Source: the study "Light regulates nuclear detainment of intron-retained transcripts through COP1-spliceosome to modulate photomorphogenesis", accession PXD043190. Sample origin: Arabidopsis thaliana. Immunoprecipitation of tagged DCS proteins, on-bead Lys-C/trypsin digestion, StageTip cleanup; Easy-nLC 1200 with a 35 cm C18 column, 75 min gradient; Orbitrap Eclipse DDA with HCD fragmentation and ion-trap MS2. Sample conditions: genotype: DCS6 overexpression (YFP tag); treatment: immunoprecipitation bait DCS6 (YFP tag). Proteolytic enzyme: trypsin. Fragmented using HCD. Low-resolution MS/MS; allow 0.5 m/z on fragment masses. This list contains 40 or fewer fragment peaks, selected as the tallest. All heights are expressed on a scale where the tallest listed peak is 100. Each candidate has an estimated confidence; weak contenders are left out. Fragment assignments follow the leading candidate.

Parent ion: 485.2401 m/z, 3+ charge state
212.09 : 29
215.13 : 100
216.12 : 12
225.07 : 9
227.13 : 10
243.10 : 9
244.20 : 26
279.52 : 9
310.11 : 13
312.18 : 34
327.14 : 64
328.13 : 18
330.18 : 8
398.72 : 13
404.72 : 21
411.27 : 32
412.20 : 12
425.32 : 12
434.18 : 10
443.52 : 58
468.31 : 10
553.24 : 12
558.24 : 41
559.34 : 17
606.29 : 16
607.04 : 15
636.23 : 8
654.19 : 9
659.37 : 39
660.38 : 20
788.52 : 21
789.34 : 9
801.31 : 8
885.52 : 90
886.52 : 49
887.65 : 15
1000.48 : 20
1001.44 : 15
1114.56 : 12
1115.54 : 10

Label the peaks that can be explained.
312.18 is y2 +HR | 411.27 is y3 +V | 558.24 is y4 +F | 659.37 is y5 +T | 330.18 is y5++ | 788.52 is y6 +E | 885.52 is y7 +P | 443.52 is y7++ | 1000.48 is y8 +D | 1114.56 is y9 +N | 606.29 is y10++ +P | 404.72 is y10+++ | 243.10 is b2 +EL | 225.07 is b2-H2O | 215.13 is a2 | 412.20 is y3 13C | 559.34 is y4 13C | 660.38 is y5 13C | 789.34 is y6 13C | 886.52 is y7 13C | 1001.44 is y8 13C | 1115.54 is y9 13C

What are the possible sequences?
ELPNDPETFVHR
Probability correct: 0.99
Close rivals: nothing close

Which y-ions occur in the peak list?
y2, y3, y4, y5, y6, y7, y8, y9 and y10.

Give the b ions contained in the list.
b2.

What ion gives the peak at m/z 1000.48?
The peak at m/z 1000.48 is y8: the last 8 residues (DPETFVHR), charge 1+.

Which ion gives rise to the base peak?
m/z 215.13 is assigned as a2, that is, the first 2 residues (EL), charge 1+, minus CO.